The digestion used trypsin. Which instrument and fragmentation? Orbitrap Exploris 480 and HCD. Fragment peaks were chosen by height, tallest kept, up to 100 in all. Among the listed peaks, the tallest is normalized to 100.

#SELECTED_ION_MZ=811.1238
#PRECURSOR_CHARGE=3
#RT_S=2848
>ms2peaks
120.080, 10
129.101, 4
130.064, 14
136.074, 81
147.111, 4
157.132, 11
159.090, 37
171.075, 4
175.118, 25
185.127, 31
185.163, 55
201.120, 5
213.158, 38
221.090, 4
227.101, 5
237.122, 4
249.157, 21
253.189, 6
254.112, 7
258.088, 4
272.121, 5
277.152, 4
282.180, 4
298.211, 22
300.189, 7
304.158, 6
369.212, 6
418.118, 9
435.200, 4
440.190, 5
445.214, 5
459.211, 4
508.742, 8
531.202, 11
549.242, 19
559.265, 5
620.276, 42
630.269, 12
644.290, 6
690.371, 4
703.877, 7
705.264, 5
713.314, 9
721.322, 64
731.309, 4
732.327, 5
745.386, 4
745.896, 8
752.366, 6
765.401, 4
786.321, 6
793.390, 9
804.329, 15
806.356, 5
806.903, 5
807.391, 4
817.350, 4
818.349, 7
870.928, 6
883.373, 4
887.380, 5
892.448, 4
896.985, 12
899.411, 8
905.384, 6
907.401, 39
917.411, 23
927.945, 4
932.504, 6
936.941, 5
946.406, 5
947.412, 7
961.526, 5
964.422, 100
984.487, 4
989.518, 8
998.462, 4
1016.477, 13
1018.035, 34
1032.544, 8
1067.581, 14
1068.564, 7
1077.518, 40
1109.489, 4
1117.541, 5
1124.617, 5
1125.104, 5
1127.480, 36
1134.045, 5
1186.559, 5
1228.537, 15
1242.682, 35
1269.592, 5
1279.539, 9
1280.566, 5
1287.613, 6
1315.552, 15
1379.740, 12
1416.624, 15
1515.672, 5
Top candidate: LALVGNAAQTLHPIAGQGFNLGLR - 0.90
Theoretical neutral mass: 2430.3496 Da | Explained intensity: 18% | Observed mass: 2430.350 Da | Order not fixed by the main ion series: L1-A2, A8-L11, P13-I14, G16-L23
Fragment ions: 120.080 imm(F); 157.132 a2; 175.118 y1; 185.127 b2; 298.211 b3; 690.371 y13 2+; 896.985 y17 2+; 932.504 y18 2+; 961.526 y9; 989.518 y19 2+; 1018.035 y20 2+; 1032.544 y10; 1067.581 y21 2+; 1242.682 y12; 1379.740 y13
Another precursor seems to contribute: LVSSPC(cam)C(cam)IVTSTYGWTANMER, charge 3, m/z 811.37; its peaks: 213.158 b2; 300.189 b3; 304.158 y2; 435.200 y3; 549.242 y4; 620.276 y5; 721.322 y6; 804.329 b7; 907.401 y7; 917.411 b8; 964.422 y8; 1016.477 b9; 1127.480 y9; 1228.537 y10; 1315.552 y11; 1515.672 y13